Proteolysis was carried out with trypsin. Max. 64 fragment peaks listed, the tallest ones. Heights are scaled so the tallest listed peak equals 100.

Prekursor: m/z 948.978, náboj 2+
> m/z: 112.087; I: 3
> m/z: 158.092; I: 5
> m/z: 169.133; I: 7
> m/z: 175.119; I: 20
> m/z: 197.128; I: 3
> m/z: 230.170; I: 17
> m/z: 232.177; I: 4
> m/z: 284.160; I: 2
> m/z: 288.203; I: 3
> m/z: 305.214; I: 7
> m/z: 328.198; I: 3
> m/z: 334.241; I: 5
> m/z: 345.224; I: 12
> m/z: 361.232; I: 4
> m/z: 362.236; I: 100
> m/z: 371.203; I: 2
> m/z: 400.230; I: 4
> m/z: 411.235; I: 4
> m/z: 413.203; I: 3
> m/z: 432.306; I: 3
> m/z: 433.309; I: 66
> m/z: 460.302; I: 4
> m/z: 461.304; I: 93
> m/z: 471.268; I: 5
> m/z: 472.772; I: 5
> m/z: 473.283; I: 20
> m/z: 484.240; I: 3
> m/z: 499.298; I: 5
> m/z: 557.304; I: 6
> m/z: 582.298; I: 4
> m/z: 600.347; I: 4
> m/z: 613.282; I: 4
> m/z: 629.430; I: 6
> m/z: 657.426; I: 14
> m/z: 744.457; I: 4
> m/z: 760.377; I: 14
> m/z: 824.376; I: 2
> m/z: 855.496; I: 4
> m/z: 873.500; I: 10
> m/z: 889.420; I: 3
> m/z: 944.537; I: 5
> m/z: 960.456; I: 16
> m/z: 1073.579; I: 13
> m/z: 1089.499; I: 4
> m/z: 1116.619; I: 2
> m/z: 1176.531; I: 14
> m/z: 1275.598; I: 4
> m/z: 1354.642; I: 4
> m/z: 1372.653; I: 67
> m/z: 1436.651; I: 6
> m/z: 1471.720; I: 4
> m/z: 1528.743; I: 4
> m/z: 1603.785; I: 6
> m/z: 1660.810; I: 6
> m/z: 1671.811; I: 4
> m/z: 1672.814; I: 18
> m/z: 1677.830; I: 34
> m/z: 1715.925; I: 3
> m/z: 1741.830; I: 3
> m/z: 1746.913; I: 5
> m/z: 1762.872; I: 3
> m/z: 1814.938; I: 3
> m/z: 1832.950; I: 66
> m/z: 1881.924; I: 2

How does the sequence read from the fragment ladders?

The precursor ion (m/z 948.978, charge 2+) has a neutral mass of 1895.941 Da.

Stepping through the y ions from the C-terminus, beginning from water plus a proton (19.018):
y1 175.119: +156.101 = R
y2 288.203: +113.084 = L/I
y3 345.224: +57.021 = G
y? 824.376: +479.152 = a gap, left open
y? 1436.651: +612.275 = a gap, left open
Remaining mass between the last y ion and MH+: 460.30 = possibly R, or G + V, after taking off the terminal +304.21 (order not shown)

Here is the b series, read from the N-terminus and starting from a proton (1.007):
b1 362.236: +361.229 = G with the terminal +304.21
b2 461.304: +99.068 = V
b4 657.426: +196.122 = possibly P + V (order not shown)
b5 744.457: +87.031 = S
b6 873.500: +129.043 = E
b7 944.537: +71.037 = A
b8 1073.579: +129.042 = E

That gives [TMTpro]-GV<196.122>SEAE<479.152>GLR; these steps do not settle the rest. L stands for leucine or isoleucine, which have the same mass.

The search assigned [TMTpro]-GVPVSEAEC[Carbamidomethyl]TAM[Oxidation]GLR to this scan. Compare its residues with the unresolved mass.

PV weighs 196.121, for the gap of 196.122.
C[Carbamidomethyl]TAM[Oxidation] weighs 479.151, for the gap of 479.152.
Peptide mass: 1895.941 Da (calculated).

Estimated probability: 0.99
What each peak is:
112.087 → R-NH3 immonium
158.092 → y1-NH3
169.133 → internal VP-CO
175.119 → y1
197.128 → internal VP
284.160 → internal PVS
288.203 → y2
305.214 → cleaved tag
328.198 → y3-NH3
334.241 → a1
345.224 → y3
362.236 → b1
413.203 → internal PVSE
433.309 → a2
461.304 → b2
484.240 → internal PVSEA
499.298 → y5-CH4SO
600.347 → y6-CH4SO
613.282 → internal PVSEAE
629.430 → a4
657.426 → b4
744.457 → b5
760.377 → y7-CH4SO
824.376 → y7
855.496 → b6-H2O
873.500 → b6
889.420 → y8-CH4SO
944.537 → b7
960.456 → y9-CH4SO
1073.579 → b8
1089.499 → y10-CH4SO
1176.531 → y11-CH4SO
1275.598 → y12-CH4SO
1372.653 → y13-CH4SO
1436.651 → y13
1471.720 → y14-CH4SO